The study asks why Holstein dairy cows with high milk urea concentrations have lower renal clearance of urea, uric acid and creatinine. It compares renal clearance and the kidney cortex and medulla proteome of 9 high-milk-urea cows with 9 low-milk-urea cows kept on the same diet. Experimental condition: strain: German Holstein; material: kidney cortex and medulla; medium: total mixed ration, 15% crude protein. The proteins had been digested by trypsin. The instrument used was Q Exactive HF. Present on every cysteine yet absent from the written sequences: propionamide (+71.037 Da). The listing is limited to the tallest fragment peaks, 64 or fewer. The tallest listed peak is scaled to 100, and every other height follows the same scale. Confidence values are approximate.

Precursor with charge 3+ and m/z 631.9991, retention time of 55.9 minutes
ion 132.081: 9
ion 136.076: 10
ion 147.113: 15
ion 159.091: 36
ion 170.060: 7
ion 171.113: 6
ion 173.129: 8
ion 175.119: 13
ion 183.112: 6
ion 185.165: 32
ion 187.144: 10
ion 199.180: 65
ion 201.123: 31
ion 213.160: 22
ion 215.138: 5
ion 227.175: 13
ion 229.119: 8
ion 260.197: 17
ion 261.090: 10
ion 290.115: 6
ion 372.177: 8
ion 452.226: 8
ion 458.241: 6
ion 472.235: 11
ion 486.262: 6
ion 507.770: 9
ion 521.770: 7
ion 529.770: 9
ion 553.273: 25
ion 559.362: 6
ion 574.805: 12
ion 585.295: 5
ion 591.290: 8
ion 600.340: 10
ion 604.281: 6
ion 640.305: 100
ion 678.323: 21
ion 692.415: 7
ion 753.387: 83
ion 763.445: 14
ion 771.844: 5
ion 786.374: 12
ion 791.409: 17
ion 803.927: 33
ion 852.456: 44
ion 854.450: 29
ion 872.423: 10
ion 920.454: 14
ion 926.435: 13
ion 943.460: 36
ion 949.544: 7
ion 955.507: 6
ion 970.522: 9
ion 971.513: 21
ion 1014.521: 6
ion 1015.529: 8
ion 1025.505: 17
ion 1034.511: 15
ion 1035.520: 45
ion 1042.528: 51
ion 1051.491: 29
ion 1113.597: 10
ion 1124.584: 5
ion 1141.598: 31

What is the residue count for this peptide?
It has 16 residues.

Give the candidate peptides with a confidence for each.
WTAERLDAVVISTNYR
Est. probability: 99%

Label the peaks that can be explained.
175.119: y(1)
452.226: y(3)
553.273: y(4)
640.305: y(5)
753.387: y(6)
852.456: y(7)
803.927: y(14) 2+
854.450: y(15) 2+
872.423: b(7)
943.460: b(8)
472.235: b(8) 2+
1042.528: b(9)
521.770: b(9) 2+
1141.598: b(10)
926.435: b(8)-NH3
1025.505: b(9)-NH3
1124.584: b(10)-NH3
1113.597: a(10)
171.113: internal AV
173.129: internal IS-CO
183.112: internal IS-H2O
201.123: internal IS
229.119: internal LD
136.076: immonium Y
159.091: immonium W
Further peaks fit a co-eluting peptide: LVMELSGEMVR [z=2] - b(2) 213.160, y(5) 591.290, y(6) 678.323, y(7) 791.409, y(8) 920.454, y(9) 1051.491